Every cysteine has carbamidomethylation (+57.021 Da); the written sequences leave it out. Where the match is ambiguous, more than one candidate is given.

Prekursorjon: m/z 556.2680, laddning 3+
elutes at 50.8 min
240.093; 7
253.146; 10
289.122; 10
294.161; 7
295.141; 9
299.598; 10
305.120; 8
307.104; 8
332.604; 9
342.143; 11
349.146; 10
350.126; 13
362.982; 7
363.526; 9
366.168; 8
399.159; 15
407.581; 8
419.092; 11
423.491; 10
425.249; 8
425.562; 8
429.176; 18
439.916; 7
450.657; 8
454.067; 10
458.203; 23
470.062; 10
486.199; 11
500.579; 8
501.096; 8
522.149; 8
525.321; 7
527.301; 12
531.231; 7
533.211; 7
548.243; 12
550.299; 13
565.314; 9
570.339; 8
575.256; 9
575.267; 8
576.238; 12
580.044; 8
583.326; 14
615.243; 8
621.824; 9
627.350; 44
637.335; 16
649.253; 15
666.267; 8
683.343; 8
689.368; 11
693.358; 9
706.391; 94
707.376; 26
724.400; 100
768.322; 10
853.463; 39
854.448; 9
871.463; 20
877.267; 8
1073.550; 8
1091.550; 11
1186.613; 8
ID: FSN(-17.03)MLGYFPTTIHR
How sure: 30%
Competing matches: -
Assigned peaks:
627.350  y5
724.400  y6
871.463  y7
1091.550  y9
576.238  b5
294.161  y2-H2O
706.391  y6-H2O
707.376  y6-NH3
853.463  y7-H2O
854.448  y7-NH3
1073.550  y9-H2O
1186.613  y10-H2O
615.243  b6-H2O
548.243  a5
342.143  int. N(-17.03)ML
429.176  int. SN(-17.03)ML

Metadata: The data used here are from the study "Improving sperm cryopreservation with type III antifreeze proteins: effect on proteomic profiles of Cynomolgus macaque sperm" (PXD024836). Sample details: organism: Macaca fascicularis; material: sperm. The digesting enzyme was trypsin. The data come from timsTOF Pro.